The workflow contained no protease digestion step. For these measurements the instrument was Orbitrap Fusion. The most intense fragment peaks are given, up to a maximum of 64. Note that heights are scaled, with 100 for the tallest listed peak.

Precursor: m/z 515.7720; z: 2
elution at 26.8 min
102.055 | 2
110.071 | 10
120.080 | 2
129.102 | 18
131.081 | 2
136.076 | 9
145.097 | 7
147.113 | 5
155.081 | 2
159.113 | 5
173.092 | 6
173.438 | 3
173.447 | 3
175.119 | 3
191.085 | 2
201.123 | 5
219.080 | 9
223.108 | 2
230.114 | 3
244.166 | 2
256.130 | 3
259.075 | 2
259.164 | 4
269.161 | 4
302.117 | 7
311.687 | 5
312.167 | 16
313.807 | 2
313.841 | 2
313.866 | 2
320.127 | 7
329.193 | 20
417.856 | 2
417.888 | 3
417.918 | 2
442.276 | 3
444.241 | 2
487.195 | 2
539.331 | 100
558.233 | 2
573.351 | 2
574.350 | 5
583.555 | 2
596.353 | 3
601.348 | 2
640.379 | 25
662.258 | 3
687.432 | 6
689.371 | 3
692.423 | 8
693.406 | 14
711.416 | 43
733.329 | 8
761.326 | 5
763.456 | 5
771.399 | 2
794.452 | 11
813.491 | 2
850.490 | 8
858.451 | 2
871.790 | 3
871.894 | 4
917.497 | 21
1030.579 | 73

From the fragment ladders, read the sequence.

The uncharged mass of the precursor at m/z 515.7720 (2+) is 1029.529 Da.

y ladder from the C-terminus, baseline water + proton = 19.018:
y1 175.119: +156.101 = R
y3 329.193: +154.074 = perhaps G + P (order unknown)
y4 442.276: +113.083 = L/I
y5 539.331: +97.055 = P
y6 640.379: +101.048 = T
y7 711.416: +71.037 = A
y8 858.451: +147.035 = M(+15.99)
Last y ion to whole peptide (MH+): 172.09 = perhaps A + T (order unknown)

Reading the b ions from the N-terminus, with a proton (1.007) as the start:
b2 173.092: +172.085 = perhaps A + T (order unknown)
b3 320.127: +147.035 = M(+15.99)

That gives [gap 172.085]M(+15.99)ATPL[gap 154.074]R; these steps do not settle the rest. Read L as L or I.

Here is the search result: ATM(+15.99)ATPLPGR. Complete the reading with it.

172.085 = AT (calculated 172.085)
154.074 = PG (calculated 154.074)
Its calculated mass is 1029.528 Da, and the precursor gives 1029.529.

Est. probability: 99%
Assignments:
145.097: a2
155.081: b2-H2O
173.092: b2
175.119: y1
191.085: internal M(+15.99)A-CO
219.080: internal M(+15.99)A
256.130: b3-CH4SO
302.117: b3-H2O
311.687: y6-H2O^2
312.167: y3-NH3
320.127: b3
329.193: y3
442.276: y4
539.331: y5
640.379: y6
693.406: y7-H2O
711.416: y7
794.452: y8-CH4SO
858.451: y8